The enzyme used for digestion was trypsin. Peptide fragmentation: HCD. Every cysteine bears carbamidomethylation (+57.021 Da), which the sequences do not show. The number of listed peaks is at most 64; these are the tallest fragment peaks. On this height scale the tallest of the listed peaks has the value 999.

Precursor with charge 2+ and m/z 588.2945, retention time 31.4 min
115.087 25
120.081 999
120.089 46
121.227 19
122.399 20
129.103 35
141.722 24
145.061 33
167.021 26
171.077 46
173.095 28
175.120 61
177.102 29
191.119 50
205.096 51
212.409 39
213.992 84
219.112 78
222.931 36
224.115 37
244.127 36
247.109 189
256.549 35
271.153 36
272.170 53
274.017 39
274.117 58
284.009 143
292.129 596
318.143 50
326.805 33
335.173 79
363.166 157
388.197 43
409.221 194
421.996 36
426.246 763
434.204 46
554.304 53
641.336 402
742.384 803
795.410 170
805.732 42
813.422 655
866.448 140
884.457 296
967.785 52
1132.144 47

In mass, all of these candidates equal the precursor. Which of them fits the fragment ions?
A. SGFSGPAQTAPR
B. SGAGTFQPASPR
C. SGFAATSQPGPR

The peptide is SGFAATSQPGPR (C). Matches among the b and y ions: 5 for A, 3 for B and 12 for C.

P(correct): 99%
Peak assignments: [(120.081, "imm(F)"), (145.061, "b2"), (175.120, "y1"), (177.102, "int(GF-CO)"), (191.119, "int(FA-CO)"), (205.096, "int(GF)"), (219.112, "int(FA)"), (244.127, "int(AAT)"), (272.170, "y2"), (274.117, "b3-H2O"), (292.129, "b3"), (335.173, "a4"), (363.166, "b4"), (409.221, "y4-NH3"), (426.246, "y4"), (434.204, "b5"), (554.304, "y5"), (641.336, "y6"), (742.384, "y7"), (795.410, "y8-H2O"), (813.422, "y8"), (866.448, "y9-H2O"), (884.457, "y9")]